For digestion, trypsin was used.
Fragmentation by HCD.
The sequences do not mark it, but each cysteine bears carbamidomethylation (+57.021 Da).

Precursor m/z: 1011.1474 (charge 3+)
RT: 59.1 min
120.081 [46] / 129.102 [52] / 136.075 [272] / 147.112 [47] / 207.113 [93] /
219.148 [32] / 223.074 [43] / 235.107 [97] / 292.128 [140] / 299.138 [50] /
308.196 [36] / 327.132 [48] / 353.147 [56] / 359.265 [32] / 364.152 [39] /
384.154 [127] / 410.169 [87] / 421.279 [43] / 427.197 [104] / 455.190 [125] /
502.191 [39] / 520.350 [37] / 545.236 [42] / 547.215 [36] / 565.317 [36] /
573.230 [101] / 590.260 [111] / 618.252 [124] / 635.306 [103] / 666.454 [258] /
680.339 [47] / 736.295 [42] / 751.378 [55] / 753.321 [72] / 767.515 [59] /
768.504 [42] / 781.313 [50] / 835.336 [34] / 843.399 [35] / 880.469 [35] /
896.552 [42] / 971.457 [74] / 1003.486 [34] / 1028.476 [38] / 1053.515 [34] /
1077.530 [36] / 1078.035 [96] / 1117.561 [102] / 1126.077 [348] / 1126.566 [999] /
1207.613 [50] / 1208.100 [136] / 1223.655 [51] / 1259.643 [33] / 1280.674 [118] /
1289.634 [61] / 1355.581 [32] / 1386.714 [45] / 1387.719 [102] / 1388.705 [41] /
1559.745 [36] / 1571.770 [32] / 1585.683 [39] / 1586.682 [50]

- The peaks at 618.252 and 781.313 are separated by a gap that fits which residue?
  Gap 163.061: tyrosine (Y), residue mass 163.063.

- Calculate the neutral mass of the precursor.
  3030.420 Da, found by subtracting 1.00728 from the m/z and multiplying the difference by 3.

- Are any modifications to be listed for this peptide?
  No, nothing to report.

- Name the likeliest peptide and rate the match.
  1. AYGYYYPPQNKDYQGPDDETPPLLVK [near certain, 99%]

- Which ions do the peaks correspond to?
  129.10: y1-H2O
136.08: Imm-Y
147.11: y1
207.11: a2
235.11: b2
292.13: b3
308.20: int PPL
359.27: y3
384.15: int YGY
421.28: int PPLL
427.20: a4
455.19: b4
520.35: int PPLLV
547.22: int YGYY
590.26: a5
618.25: b5
666.45: y6
680.34: int PPQNKD
753.32: a6
767.52: y7
781.31: b6
896.55: y8
1077.53: y19^2
1117.56: y20-NH3^2
1126.08: y20^2
1207.61: y21^2
1223.66: y11
1280.67: y12
1571.77: y14

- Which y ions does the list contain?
  y1, y3, y6, y7, y8, y11, y12, y14, y19, y20 and y21.